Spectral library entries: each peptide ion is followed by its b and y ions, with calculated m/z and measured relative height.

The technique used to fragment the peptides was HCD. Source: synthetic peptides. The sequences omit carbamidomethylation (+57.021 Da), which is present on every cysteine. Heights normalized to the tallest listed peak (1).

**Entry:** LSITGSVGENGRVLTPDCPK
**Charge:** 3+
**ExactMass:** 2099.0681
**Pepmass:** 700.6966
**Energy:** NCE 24
#mass/charge	rel_int	Ion
147.113	0.088	y1+
201.123	0.162	b2+
244.166	0.050	y2+
314.207	0.038	b3+
404.196	0.075	y3+
415.255	0.075	b4+
571.803	0.012	y10++
616.276	0.062	y5+
628.824	0.025	y11++
693.346	0.025	y12++
717.324	0.050	y6+
721.856	0.350	y13++
771.391	0.137	y14++
814.907	0.162	y15++
830.408	0.025	y7+
843.417	0.800	y16++
848.947	0.050	b17++
893.941	1.000	y17++
928.962	0.025	b18++
929.476	0.413	y8+
950.483	0.250	y18++
993.999	0.300	y19++

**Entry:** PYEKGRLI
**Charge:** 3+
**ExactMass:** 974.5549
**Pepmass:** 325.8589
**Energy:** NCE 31
#mass/charge	rel_int	Ion
132.102	0.080	y1+
245.186	0.070	y2+
261.123	0.150	b2+
293.705	0.070	y5++
358.227	0.020	y6++
366.195	0.050	b6++
390.166	0.050	b3+
401.287	0.060	y3+
439.758	0.070	y7++
458.309	1.000	y4+
586.404	0.880	y5+
715.446	0.510	y6+

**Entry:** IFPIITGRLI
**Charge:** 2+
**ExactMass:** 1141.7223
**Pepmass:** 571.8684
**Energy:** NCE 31
#mass/charge	rel_int	Ion
132.102	0.020	y1+
245.186	0.020	y2+
261.160	0.140	b2+
336.724	0.010	y6++
358.213	0.040	b3+
441.792	1.000	y8++
458.309	0.100	y4+
471.297	0.020	b4+
515.326	0.080	y9++
559.356	0.300	y5+
672.440	0.700	y6+
785.524	0.140	y7+
882.577	0.540	y8+

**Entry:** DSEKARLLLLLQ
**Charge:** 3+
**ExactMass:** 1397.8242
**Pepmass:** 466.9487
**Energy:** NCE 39
#mass/charge	rel_int	Ion
147.076	0.451	y1+
203.066	0.253	b2+
260.160	0.070	y2+
332.109	0.042	b3+
344.175	0.225	b6++
400.717	0.451	b7++
457.259	0.817	b8++
513.801	0.803	b9++
531.241	0.028	b5+
570.343	0.141	b10++
687.342	0.113	b6+
800.426	0.225	b7+
913.510	0.563	b8+
1026.594	1.000	b9+
1139.678	0.408	b10+

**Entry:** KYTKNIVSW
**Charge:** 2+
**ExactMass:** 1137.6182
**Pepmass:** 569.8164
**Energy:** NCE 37
#mass/charge	rel_int	Ion
205.097	0.901	y1+
292.129	1.000	y2+
292.166	0.088	b2+
374.721	0.044	b6++
393.213	0.121	b3+
504.282	0.022	y4+
521.308	0.154	b4+
618.325	0.143	y5+
635.351	0.077	b5+
746.420	0.022	y6+
748.435	0.154	b6+
847.504	0.176	b7+
934.536	0.044	b8+
1010.531	0.022	y8+

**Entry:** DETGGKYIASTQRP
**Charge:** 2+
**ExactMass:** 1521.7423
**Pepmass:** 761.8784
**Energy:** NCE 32
#mass/charge	rel_int	Ion
116.071	0.040	y1+
245.077	0.330	b2+
272.172	0.070	y2+
346.124	0.080	b3+
400.230	0.060	y3+
403.146	0.040	b4+
460.167	0.110	b5+
501.278	0.120	y4+
532.298	0.120	y9++
560.809	0.050	y10++
588.310	0.340	y5+
589.320	0.200	y11++
639.844	0.520	y12++
659.347	0.830	y6+
704.365	0.410	y13++
751.326	0.250	b7+
772.431	0.730	y7+
864.410	0.100	b8+
935.495	1.000	y8+
1063.589	0.070	y9+
1120.611	0.080	y10+
1177.632	0.160	y11+
1278.680	0.050	y12+

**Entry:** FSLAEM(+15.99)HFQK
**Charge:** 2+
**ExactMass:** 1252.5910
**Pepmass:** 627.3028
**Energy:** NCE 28
#mass/charge	rel_int	Ion
147.113	0.250	y1+
235.108	0.560	b2+
275.171	0.170	y2+
348.192	0.180	b3+
418.192	0.090	y6++
419.229	0.100	b4+
422.240	0.270	y3+
453.711	0.290	y7++
510.253	1.000	y8++
548.271	0.040	b5+
553.769	0.820	y9++
559.299	0.250	y4+
695.307	0.030	b6+
706.334	0.290	y5+
832.366	0.130	b7+
835.377	0.560	y6+
906.414	0.930	y7+
979.434	0.110	b8+
1019.498	0.380	y8+
1106.530	0.170	y9+
1107.493	0.190	b9+